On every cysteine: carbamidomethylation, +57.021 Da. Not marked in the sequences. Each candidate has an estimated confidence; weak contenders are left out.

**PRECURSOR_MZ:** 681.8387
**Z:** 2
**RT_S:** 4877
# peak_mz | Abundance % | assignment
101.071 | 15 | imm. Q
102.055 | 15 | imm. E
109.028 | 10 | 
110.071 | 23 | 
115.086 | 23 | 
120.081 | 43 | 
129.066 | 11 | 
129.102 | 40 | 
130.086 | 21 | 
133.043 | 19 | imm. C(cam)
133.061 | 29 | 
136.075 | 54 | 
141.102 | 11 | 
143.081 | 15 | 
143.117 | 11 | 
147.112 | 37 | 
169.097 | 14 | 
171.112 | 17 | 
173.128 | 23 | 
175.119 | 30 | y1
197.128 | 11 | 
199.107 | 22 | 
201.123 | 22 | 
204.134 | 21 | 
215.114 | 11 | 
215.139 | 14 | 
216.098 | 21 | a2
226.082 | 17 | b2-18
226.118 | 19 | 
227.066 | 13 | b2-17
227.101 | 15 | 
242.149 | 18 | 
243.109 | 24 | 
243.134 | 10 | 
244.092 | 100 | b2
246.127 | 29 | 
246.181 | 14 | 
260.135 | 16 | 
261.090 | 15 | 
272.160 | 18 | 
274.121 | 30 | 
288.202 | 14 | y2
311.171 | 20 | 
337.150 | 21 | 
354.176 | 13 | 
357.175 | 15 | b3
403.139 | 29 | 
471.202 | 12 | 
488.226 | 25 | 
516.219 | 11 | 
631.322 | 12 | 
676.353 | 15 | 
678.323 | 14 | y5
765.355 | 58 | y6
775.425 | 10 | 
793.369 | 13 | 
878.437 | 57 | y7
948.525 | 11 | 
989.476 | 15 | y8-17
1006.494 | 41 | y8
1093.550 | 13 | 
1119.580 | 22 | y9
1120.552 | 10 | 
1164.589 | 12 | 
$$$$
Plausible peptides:
1. DQLQLSCTELR | secure
Modifications: only the fixed ones
Formula: C55H95N17O21S
Calculated mass: 1361.6609 Da
Intensity explained: 34%
Protein's organism: Mus musculus
Stretches of unproven order: D1-Q2, C7-E9

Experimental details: Sample: Mus musculus. The sample: genotype: wild type. enzyme=trypsin. The measurements used Q Exactive Plus as the mass spectrometer and HCD for fragmentation.